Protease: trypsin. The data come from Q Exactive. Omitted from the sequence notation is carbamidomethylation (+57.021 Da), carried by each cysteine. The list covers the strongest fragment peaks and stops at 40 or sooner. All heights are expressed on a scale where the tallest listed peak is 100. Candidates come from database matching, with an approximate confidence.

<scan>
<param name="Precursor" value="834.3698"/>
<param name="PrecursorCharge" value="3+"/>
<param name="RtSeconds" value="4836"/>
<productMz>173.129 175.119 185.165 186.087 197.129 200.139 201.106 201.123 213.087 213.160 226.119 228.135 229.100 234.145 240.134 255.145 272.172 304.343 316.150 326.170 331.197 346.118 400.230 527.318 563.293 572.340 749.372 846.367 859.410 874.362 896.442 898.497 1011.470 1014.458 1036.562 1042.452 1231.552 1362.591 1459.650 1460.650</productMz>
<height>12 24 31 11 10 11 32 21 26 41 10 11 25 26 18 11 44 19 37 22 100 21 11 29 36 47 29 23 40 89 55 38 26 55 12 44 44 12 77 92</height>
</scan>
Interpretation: GRWECGQPAPMGYDFWYQPR 0.99
Precursor error: +1.4 ppm; Cleavages seen: 11 of 19; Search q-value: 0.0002; Measured neutral mass: 2500.088 Da; Residues whose order the peaks leave open: G1-Q7, P8-A9, G12-Y13
Fragment annotation: {"175.12": "y1", "255.15": "y2-NH3", "272.17": "y2", "346.12": "int CGQ", "400.23": "y3", "563.29": "y4", "749.37": "y5", "846.37": "a7", "874.36": "b7", "896.44": "y6", "1011.47": "y7", "1014.46": "a9", "1042.45": "b9", "1231.55": "y9", "1362.59": "y10", "1459.65": "y11", "1460.65": "y11 isotope"}